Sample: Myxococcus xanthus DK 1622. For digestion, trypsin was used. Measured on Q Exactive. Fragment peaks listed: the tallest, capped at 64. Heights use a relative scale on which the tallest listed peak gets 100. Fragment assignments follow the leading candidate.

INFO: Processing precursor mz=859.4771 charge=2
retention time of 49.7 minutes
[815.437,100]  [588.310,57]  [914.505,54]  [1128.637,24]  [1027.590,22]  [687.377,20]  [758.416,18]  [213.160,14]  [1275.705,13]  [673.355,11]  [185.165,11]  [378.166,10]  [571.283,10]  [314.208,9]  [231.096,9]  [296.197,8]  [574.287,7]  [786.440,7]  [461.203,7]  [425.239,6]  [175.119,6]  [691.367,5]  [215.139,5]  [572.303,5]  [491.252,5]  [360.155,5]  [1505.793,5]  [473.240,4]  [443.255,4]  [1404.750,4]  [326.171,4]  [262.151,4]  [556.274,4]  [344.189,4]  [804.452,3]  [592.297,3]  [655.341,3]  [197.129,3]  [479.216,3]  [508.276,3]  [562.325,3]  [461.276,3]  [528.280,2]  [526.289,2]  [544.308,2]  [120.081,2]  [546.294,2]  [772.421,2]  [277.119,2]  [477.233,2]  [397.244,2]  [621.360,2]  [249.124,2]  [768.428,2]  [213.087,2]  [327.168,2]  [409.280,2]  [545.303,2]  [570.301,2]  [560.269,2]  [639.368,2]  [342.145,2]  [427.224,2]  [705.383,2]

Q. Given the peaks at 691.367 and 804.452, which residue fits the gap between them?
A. Taking the difference yields 113.085, in agreement with leucine or isoleucine (L/I), residue mass 113.084.

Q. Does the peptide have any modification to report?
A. None.

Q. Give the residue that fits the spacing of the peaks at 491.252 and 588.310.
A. The interval measures 97.058 and matches proline (P), residue mass 97.053.

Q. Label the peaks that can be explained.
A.
815.437  y8
588.310  y5
914.505  y9
1128.637  y11
1027.590  y10
687.377  y6
758.416  y7
213.160  b2
1275.705  y12
673.355  b6-H2O
185.165  a2
378.166  TEF internal
571.283  y5-NH3
314.208  b3
231.096  TE internal
296.197  b3-H2O
786.440  b7-H2O
425.239  b4-H2O
175.119  y1
691.367  b6
215.139  LT internal
572.303  b5-H2O
491.252  y4
360.155  TEF-H2O internal
1505.793  y14
443.255  b4
1404.750  y13
262.151  y2
804.452  b7
197.129  VP internal
479.216  TEFT internal
461.276  FTLV internal
120.081  imm F
277.119  EF internal
249.124  FT internal
213.087  TE-H2O internal
327.168  PTQ internal
570.301  y5-H2O

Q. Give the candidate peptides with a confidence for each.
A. VLTEFTLVGAVPTQSR
Posterior probability: 0.99